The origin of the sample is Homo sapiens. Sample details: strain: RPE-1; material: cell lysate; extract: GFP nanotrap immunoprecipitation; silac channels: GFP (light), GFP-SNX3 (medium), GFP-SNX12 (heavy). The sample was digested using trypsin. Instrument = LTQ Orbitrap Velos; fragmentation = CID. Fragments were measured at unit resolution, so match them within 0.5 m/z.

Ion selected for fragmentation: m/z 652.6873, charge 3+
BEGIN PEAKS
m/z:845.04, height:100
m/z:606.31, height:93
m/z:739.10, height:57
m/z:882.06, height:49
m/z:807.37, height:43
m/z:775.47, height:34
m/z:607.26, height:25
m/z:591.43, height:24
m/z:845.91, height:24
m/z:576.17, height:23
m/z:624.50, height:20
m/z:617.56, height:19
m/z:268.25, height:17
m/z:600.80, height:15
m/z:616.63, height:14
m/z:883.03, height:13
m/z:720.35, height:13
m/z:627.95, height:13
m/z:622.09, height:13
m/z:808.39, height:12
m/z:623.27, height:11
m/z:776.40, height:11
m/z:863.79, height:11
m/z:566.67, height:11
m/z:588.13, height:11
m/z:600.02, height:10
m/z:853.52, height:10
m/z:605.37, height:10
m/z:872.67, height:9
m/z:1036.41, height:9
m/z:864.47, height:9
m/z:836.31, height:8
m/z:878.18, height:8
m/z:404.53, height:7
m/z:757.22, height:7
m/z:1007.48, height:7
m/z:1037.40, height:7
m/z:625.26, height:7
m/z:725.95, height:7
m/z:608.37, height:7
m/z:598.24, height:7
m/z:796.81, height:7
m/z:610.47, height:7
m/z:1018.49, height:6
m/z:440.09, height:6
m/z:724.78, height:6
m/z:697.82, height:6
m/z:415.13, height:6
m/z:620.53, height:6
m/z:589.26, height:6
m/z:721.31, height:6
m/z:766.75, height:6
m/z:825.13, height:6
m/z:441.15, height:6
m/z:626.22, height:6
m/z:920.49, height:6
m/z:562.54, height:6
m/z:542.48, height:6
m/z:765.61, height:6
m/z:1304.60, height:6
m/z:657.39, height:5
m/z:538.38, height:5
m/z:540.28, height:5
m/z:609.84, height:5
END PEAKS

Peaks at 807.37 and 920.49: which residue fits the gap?
They sit 113.12 apart, and that matches leucine or isoleucine (L/I) (residue mass 113.08).

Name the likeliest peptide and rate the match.
GK[Label:13C(6)15N(2)]GGVTGSPEASISGSK[Label:13C(6)15N(2)]GDLK[Label:13C(6)15N(2)] 99%

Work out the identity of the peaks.
b19^2	845.04
y19^2	882.06
y8	807.37
y16^2	775.47
y5	576.17
y2	268.25
y7	720.35
y8 13C	808.39
b13-H2O^2 or b13-NH3^2	566.67
y18^2	853.52
b12	1036.41
b19-NH3^2 or b19-H2O^2	836.31
y10	1007.48
b12 13C	1037.40
b12-H2O	1018.49
y15^2	724.78
y7 13C	721.31
y17^2	825.13
y9	920.49
y13	1304.60
b14-H2O^2	609.84

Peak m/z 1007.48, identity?
The signal at m/z 1007.48 corresponds to y10, namely the last 10 residues (SISGSKGDLK), charge 1+.

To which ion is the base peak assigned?
The peak at m/z 845.04 belongs to b19^2, i.e. the first 19 residues (GKGGVTGSPEASISGSKGD), charge 2+.